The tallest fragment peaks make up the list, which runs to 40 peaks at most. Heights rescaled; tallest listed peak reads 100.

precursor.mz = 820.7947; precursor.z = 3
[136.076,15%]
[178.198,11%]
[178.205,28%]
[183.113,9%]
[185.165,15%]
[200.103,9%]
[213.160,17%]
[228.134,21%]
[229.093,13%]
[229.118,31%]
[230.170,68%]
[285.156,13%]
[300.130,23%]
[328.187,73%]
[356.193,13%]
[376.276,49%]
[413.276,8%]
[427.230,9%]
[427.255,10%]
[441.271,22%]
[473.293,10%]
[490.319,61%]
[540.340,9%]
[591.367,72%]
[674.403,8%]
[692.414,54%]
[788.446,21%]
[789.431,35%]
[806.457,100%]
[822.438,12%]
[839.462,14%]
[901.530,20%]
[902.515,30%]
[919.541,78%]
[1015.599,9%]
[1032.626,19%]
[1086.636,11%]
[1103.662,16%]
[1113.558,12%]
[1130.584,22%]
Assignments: 376.276 y(1) +K(tmt); 490.319 y(2) +N; 591.367 y(3) +T; 692.414 y(4) +T; 806.457 y(5) +N; 919.541 y(6) +L; 1032.626 y(7) +I; 1103.662 y(8) +A; 229.118 b(2) +LD; 328.187 b(3) +V; 441.271 b(4) +L; 540.340 b(5) +V; 839.462 b(8) +NNA; 1130.584 b(11) +YAG; 473.293 y(2)-17; 674.403 y(4)-18; 788.446 y(5)-18; 789.431 y(5)-17; 901.530 y(6)-18; 902.515 y(6)-17; 1015.599 y(7)-17; 1086.636 y(8)-17; 822.438 b(8)-17; 1113.558 b(11)-17; 413.276 a(4); 185.165 internal-VL-28; 200.103 internal-QA; 213.160 internal-VL; 228.134 internal-VQ; 229.093 internal-NN; 285.156 internal-GVQ; 300.130 internal-NNA; 356.193 internal-AGVQ; 427.255 internal-DVLV; 136.076 imm(Y); 230.170 whole tag
Hits:
1. LDVLVNNAYAGVQAILNTTNK(tmt), 0.99
Mods: a TMT 6/10/11-plex tag on K21 | Calculated mass: 2459.3587 Da | Mass error: +1.5 ppm | Matched intensity: 95% | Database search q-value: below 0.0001 | Source protein: Dehydrogenase/reductase SDR family member 1 (Dhrs1, Q99L04) | Protein positions: 86-106 | Taxon: Mus musculus

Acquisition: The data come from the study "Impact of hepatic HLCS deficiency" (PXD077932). Sample from Mus musculus. Sample conditions: run type: fraction series; material: liver; genotype: Hlcs floxed; time: 24 h fasted; tmt mix: eGFP-injected control and iCre-injected Hlcs liver knockout; fraction: 12. The enzyme used for digestion was trypsin. Run on Orbitrap Fusion Lumos, fragmented with HCD.